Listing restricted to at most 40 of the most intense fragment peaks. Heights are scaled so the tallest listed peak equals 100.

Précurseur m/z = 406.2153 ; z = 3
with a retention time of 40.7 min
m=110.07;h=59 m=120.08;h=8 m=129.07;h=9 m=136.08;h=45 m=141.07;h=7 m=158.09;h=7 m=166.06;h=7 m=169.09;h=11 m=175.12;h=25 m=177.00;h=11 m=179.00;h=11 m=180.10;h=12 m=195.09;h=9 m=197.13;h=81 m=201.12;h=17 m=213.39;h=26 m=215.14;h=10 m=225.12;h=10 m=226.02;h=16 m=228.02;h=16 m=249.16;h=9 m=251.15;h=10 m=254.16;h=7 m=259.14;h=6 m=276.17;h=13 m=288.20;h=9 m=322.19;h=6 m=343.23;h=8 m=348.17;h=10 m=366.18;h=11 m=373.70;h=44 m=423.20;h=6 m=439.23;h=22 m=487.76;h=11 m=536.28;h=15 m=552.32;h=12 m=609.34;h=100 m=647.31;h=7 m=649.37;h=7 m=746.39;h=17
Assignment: ELDLHGLYTR
Probability: 99%
Other possibilities: nothing close
Mods: none; Calculated mass: 1215.6248 Da; Error: -0.6 ppm; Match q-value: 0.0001; Protein's organism: Homo sapiens; Order not shown by the fragments: E1-L2, D3-L4
Annotated peaks:
* 110.07 = H immonium
* 136.08 = Y immonium
* 158.09 = y1-NH3
* 175.12 = y1
* 195.09 = int HG
* 215.14 = a2
* 225.12 = b2-H2O
* 251.15 = int LH
* 259.14 = y2-NH3
* 276.17 = y2
* 366.18 = int DLH
* 373.70 = y6++
* 423.20 = int DLHG
* 439.23 = y3
* 487.76 = y8++
* 552.32 = y4
* 609.34 = y5
* 647.31 = b6-H2O
* 746.39 = y6

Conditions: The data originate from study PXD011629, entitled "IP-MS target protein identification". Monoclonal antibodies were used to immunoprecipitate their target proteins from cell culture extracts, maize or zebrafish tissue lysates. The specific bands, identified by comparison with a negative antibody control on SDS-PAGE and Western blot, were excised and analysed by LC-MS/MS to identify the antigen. Sample details: material: SDS-PAGE gel band of immunoprecipitate; treatment: immunoprecipitation with monoclonal antibody; extract: antibody pull-down, in-gel digest. For digestion, trypsin was used. Ion dissociation was performed by HCD.